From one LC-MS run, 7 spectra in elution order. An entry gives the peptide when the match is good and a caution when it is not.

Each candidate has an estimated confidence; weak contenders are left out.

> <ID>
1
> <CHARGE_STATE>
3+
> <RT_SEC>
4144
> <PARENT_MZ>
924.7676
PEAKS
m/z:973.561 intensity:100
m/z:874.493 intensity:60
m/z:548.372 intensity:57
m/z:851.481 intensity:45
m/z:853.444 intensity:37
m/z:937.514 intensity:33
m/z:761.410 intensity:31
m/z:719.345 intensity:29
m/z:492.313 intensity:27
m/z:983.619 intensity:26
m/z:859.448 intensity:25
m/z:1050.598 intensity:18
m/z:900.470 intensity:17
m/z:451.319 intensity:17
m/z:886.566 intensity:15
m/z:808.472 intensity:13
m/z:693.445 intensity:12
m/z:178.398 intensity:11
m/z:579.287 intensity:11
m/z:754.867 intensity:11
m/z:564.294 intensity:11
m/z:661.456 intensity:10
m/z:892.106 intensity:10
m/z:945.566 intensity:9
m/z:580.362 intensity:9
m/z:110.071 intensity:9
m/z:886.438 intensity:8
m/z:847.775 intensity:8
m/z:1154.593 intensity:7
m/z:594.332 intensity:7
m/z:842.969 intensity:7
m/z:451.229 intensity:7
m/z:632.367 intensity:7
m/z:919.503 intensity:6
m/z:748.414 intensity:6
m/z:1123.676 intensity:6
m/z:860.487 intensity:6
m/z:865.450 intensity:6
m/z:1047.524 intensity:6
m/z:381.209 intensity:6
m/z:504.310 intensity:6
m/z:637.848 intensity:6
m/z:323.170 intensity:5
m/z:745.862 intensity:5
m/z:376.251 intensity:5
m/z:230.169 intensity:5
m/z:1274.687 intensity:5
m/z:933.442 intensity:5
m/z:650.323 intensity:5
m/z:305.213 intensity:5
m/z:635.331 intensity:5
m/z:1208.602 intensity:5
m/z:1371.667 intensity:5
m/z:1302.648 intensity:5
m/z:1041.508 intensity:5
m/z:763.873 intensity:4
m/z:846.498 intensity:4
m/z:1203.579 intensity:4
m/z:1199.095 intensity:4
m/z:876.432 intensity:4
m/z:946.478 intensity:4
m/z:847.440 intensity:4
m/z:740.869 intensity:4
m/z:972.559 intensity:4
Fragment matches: 451.319 y1 +K[TMTpro], 580.362 y2 +E, 693.445 y3 +L, 808.472 y4 +D, 937.514 y5 +E, 1050.598 y6 +I, 594.332 y7++ +H, 1274.687 y8 +S, 637.848 y8++, 564.294 b3 +[TMTpro]-GSD, 635.331 b4 +A, 748.414 b5 +L, 919.503 y5-H2O, 946.478 b7-H3PO4, 1047.524 b8-H3PO4, 892.106 precursor-H3PO4+++, 110.071 H immonium, 305.213 whole tag
Candidate: [TMTpro]-GSDALS[Phospho]ETS[Phospho]SVSHIEDLEK[TMTpro]
How sure: 50%
Other candidates: [TMTpro]-GSDALS[Phospho]ETSS[Phospho]VSHIEDLEK[TMTpro] (35%)
Too few site-determining ions to place the modification firmly.

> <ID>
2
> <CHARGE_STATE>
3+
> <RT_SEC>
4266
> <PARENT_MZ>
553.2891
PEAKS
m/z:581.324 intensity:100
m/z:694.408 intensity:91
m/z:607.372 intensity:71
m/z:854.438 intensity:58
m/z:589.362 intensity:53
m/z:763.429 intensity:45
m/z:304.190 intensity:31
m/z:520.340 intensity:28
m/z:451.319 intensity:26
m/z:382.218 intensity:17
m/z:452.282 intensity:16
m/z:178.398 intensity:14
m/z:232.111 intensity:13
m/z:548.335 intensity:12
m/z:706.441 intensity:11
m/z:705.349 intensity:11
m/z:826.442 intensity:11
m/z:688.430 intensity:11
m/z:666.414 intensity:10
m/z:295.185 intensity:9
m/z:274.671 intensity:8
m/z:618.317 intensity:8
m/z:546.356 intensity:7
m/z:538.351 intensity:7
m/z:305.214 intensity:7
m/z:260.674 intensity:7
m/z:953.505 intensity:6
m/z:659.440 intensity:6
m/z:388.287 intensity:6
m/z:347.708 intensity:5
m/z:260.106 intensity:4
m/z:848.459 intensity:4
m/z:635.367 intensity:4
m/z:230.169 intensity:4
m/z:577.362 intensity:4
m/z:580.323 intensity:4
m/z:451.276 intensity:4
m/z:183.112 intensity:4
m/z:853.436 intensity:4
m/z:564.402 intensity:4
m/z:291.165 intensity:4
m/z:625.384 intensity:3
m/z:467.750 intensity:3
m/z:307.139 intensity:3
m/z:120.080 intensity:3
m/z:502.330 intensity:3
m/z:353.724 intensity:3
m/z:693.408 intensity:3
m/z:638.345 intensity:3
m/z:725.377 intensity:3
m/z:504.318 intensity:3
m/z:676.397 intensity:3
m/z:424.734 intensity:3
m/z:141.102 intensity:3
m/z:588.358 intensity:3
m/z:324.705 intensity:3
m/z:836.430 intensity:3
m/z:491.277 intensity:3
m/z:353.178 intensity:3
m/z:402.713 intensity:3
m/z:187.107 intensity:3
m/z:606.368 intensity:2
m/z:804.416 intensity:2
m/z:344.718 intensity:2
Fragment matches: 451.319 y1 +K[TMTpro], 618.317 y2 +S[Phospho], 705.349 y3 +S, 353.178 y3++, 804.416 y4 +V, 402.713 y4++, 452.282 b1 +[TMTpro]-F, 581.324 b2 +E, 694.408 b3 +I, 854.438 b4 +C[Carbamidomethyl], 953.505 b5 +V, 520.340 y2-H3PO4, 260.674 y2-H3PO4++, 607.372 y3-H3PO4, 304.190 y3-H3PO4++, 706.441 y4-H3PO4, 353.724 y4-H3PO4++, 676.397 b3-H2O, 836.430 b4-H2O, 666.414 a3, 826.442 a4, 187.107 internal-VS, 232.111 internal-C[Carbamidomethyl]V-CO, 260.106 internal-C[Carbamidomethyl]V, 120.080 F immonium, 305.214 whole tag
Candidate: [TMTpro]-FEIC[Carbamidomethyl]VSS[Phospho]K[TMTpro]
How sure: 98%

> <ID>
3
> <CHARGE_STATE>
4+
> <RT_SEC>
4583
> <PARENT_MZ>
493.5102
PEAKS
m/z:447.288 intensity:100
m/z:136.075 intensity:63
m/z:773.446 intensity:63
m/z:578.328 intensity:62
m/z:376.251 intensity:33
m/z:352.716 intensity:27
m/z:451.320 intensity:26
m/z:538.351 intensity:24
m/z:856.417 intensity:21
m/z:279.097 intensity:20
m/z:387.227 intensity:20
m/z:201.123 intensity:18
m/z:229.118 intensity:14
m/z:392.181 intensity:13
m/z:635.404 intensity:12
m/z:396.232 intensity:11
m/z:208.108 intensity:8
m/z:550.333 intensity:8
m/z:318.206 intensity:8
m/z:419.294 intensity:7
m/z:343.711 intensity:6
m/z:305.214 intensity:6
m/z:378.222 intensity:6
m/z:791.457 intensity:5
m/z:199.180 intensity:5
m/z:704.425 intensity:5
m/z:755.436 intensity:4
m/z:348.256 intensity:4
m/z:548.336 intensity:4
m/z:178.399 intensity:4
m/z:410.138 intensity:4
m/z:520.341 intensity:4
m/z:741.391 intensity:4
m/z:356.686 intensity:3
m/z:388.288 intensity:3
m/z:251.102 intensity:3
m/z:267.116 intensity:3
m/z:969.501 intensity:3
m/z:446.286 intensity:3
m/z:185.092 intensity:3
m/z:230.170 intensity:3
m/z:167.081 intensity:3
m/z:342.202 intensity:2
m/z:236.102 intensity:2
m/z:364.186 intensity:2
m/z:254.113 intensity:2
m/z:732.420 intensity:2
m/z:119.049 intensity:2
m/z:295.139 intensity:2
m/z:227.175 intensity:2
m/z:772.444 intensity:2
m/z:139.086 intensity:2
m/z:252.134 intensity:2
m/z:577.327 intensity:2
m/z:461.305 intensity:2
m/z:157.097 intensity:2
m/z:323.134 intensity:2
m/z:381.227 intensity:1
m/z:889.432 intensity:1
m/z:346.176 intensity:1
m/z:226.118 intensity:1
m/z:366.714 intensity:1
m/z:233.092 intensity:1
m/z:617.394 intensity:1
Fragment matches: 451.320 y1 +K[TMTpro], 538.351 y2 +S, 635.404 y3 +P, 318.206 y3++, 889.432 y5 +SS[Phospho], 376.251 b1 +[TMTpro]-A, 447.288 b2 +A, 578.328 b3 +M, 741.391 b4 +Y, 856.417 b5 +D, 969.501 b6 +I, 520.341 y2-H2O, 617.394 y3-H2O, 704.425 y4-H3PO4, 352.716 y4-H3PO4++, 791.457 y5-H3PO4, 396.232 y5-H3PO4++, 348.256 a1, 419.294 a2, 550.333 a3, 157.097 internal-PS-CO, 167.081 internal-PS-H2O, 185.092 internal-PS, 199.180 internal-II-CO, 201.123 internal-IS, 227.175 internal-II, 229.118 internal-DI, 251.102 internal-YD-CO, 279.097 internal-YD, 342.202 internal-DII, 392.181 internal-YDI, 410.138 internal-MYD, 136.075 Y immonium, 305.214 whole tag
Candidate: [TMTpro]-AAMYDIISS[Phospho]PSK[TMTpro]
How sure: 98%

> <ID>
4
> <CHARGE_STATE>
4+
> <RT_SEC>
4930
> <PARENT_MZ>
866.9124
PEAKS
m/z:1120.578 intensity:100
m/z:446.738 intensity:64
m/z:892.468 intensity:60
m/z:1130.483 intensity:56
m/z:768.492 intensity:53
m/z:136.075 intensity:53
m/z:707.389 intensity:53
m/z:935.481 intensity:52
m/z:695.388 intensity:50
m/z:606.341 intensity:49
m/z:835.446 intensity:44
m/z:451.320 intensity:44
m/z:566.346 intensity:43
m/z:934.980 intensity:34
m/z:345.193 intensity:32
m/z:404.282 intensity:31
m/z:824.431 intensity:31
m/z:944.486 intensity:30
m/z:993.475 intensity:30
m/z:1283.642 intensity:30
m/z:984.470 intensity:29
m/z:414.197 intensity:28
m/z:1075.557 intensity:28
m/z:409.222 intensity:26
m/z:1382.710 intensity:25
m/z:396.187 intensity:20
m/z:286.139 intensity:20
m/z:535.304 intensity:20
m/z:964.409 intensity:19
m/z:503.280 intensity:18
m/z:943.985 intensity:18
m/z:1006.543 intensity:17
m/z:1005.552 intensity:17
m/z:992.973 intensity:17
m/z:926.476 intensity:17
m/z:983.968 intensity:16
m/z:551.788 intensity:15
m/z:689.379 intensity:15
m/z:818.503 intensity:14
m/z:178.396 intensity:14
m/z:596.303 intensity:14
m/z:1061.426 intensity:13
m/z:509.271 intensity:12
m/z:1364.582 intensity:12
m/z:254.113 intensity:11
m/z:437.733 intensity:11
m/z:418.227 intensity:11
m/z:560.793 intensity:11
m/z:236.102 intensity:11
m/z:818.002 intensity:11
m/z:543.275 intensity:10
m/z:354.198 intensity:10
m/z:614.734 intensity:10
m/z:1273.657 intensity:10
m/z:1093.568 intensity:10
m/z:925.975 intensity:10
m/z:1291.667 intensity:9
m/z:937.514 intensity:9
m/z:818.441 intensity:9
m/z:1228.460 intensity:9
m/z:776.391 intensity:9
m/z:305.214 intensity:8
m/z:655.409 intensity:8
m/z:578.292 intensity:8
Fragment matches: 451.320 y1 +K[TMTpro], 566.346 y2 +D, 695.388 y3 +E, 824.431 y4 +E, 937.514 y5 +L, 535.304 b2 +[TMTpro]-TE, 606.341 b3 +A, 707.389 b4 +T, 835.446 b5 +Q, 892.468 b6 +G, 1005.552 b7 +L, 1120.578 b8 +D, 1283.642 b9 +Y, 1382.710 b10 +V, 1006.543 y6-H3PO4, 1093.568 y7-H3PO4, 1291.667 y9-H3PO4, 992.973 y16-H3PO4++, 689.379 b4-H2O, 286.139 internal-GLD, 414.197 internal-QGLD, 136.075 Y immonium, 305.214 whole tag, 993.475 y16-H3PO4++ iso1
Candidate: [TMTpro]-TEATQGLDYVPSAGTIS[Phospho]PTSS[Phospho]LEEDK[TMTpro]
How sure: 60%
Other candidates: [TMTpro]-TEATQGLDYVPS[Phospho]AGTISPTSS[Phospho]LEEDK[TMTpro] (15%); [TMTpro]-TEATQGLDYVPSAGTIS[Phospho]PTS[Phospho]SLEEDK[TMTpro] (10%); [TMTpro]-TEATQGLDYVPSAGT[Phospho]ISPTSS[Phospho]LEEDK[TMTpro] (5%)
Too few site-determining ions to place the modification firmly.

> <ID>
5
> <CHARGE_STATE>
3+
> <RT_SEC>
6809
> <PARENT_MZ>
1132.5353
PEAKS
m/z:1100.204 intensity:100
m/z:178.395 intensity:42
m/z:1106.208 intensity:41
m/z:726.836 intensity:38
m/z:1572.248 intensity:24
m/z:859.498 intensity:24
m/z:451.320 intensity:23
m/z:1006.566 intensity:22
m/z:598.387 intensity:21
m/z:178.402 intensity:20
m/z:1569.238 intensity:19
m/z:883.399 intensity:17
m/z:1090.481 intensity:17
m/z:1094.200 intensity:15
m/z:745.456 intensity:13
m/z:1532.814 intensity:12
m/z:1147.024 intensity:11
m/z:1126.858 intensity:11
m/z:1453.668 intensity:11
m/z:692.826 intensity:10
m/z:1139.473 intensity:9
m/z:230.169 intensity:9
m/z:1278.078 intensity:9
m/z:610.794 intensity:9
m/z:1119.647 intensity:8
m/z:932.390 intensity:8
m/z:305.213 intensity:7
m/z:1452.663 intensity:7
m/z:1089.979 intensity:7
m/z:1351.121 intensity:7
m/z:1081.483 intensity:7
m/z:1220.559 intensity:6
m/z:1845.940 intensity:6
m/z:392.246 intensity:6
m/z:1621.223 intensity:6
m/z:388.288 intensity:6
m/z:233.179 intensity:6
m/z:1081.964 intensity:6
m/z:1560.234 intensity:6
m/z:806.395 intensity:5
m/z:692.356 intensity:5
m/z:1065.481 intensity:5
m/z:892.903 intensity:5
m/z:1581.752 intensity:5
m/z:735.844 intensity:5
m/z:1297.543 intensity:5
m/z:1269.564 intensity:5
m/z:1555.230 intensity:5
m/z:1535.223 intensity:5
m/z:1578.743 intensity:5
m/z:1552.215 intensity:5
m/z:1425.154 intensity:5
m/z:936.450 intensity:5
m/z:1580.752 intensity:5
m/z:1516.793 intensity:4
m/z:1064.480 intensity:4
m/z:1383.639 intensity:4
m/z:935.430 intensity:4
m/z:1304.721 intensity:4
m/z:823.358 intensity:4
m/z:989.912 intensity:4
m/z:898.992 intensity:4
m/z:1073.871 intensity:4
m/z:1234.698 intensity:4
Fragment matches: 451.320 y1 +K[TMTpro], 598.387 y2 +F, 745.456 y3 +F, 859.498 y4 +N, 1006.566 y5 +F, 1119.647 y6 +I, 1304.721 y8 +AN, 1532.814 y10 +NN, 1845.940 y13 +PTD, 392.246 b1 +[TMTpro]-S, 692.356 b5, 806.395 b6 +N, 935.430 b7 +E, 1064.480 b8 +E, 610.794 b9++ +R, 1383.639 b10 +Y, 932.390 b14++, 1452.663 b11-H3PO4, 726.836 b11-H3PO4++, 883.399 b14-H3PO4++, 1089.979 b18-H3PO4++, 1126.858 precursor-NH3+++, 305.213 whole tag, 1065.481 b8 iso1, 1090.481 b18-H3PO4++ iso1, 1453.668 b11-H3PO4 iso1
Candidate: [TMTpro]-SGGGENEERYS[Phospho]PTDNNANIFNFFK[TMTpro]
How sure: 99%

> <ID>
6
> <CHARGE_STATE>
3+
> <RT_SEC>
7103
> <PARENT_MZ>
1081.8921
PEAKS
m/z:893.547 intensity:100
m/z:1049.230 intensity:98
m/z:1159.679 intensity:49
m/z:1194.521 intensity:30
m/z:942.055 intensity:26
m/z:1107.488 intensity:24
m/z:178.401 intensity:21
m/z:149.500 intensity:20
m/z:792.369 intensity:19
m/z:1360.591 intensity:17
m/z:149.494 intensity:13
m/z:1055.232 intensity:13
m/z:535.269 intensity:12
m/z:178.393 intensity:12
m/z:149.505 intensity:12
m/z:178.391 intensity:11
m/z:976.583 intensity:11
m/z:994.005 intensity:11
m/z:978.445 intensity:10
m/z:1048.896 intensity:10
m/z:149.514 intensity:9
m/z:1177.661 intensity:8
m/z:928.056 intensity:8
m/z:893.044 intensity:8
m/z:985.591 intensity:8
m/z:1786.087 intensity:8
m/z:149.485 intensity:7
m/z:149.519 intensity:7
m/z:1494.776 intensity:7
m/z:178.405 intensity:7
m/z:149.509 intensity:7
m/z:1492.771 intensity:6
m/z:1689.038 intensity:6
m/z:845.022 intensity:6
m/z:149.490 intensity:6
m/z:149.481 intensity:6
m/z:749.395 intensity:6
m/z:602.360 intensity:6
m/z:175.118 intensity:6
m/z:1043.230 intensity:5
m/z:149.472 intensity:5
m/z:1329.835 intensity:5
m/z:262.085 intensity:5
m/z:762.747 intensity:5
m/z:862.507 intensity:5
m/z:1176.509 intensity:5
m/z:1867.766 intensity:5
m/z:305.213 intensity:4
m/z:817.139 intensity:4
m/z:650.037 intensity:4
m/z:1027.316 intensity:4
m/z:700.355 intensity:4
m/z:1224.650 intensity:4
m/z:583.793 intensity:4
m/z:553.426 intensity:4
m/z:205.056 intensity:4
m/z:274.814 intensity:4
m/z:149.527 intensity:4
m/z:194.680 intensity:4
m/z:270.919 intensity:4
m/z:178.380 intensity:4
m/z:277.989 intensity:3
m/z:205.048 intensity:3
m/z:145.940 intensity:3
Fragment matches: 175.118 y1 +R, 602.360 y6, 862.507 y8 +FI, 1159.679 y11 +PTV, 1689.038 y13 +PK[TMTpro], 845.022 y13++, 1786.087 y14 +P, 893.547 y14++, 535.269 b2 +[TMTpro]-DD, 792.369 b4 +QE, 978.445 b5 +W, 1107.488 b6 +E, 1194.521 b7 +S, 928.056 y15-H3PO4++, 976.583 y16-H3PO4++, 1177.661 y19-H3PO4++, 1176.509 b7-H2O, 1360.591 b9-H3PO4, 994.005 b12-H3PO4++, 1049.230 precursor-H3PO4+++, 305.213 whole tag
Candidate: [TMTpro]-DDQEWESPS[Phospho]PPK[TMTpro]PTVFISGVIAR
How sure: 99%

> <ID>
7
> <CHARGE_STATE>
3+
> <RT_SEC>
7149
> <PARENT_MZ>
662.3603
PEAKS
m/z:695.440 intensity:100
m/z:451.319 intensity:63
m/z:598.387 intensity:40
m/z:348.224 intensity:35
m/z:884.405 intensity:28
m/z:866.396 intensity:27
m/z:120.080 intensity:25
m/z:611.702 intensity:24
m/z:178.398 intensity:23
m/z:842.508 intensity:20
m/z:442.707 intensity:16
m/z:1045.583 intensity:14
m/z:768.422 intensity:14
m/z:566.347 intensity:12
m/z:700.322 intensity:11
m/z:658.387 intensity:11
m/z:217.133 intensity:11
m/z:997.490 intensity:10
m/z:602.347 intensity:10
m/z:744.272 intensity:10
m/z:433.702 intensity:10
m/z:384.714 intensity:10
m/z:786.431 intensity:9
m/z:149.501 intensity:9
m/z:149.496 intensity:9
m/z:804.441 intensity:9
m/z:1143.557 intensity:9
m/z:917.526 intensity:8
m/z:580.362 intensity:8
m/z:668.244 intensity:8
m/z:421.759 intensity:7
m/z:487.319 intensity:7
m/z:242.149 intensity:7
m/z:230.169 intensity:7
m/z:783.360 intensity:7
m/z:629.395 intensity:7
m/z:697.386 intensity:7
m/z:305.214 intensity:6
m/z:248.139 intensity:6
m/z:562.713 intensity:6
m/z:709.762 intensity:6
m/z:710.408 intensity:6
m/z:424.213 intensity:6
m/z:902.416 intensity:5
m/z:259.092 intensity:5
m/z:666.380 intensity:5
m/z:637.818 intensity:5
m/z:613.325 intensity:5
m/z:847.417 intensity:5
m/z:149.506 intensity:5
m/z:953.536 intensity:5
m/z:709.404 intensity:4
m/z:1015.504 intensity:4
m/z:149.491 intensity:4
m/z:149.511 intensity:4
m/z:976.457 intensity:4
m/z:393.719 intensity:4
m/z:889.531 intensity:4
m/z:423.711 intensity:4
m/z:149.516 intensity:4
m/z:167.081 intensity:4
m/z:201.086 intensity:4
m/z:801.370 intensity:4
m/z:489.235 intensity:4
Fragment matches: 451.319 y1 +K[TMTpro], 598.387 y2 +F, 695.440 y3 +P, 348.224 y3++, 842.508 y4 +F, 421.759 y4++, 700.322 b3 +[TMTpro]-S[Phospho]LD, 801.370 b4 +T, 902.416 b5 +T, 1015.504 b6 +L, 1143.557 b7 +Q, 953.536 y5-NH3, 487.319 b2-H3PO4, 602.347 b3-H3PO4, 783.360 b4-H2O, 804.441 b5-H3PO4, 884.405 b5-H2O, 917.526 b6-H3PO4, 997.490 b6-H2O, 1045.583 b7-H3PO4, 242.149 internal-LQ, 120.080 F immonium, 305.214 whole tag
Candidate: [TMTpro]-S[Phospho]LDTTLQFPFK[TMTpro]
How sure: 99%

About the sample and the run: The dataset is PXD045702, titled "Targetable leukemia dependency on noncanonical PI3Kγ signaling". The sample was prepared from Homo sapiens. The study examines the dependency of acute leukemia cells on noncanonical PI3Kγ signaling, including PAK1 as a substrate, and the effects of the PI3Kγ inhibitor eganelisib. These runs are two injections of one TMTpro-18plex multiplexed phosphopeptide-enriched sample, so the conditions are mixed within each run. The sample: extract: phosphopeptide enrichment (Fe-NTA). Digestion was done with trypsin. The spectra come from Orbitrap Fusion Lumos, and fragmentation was by HCD.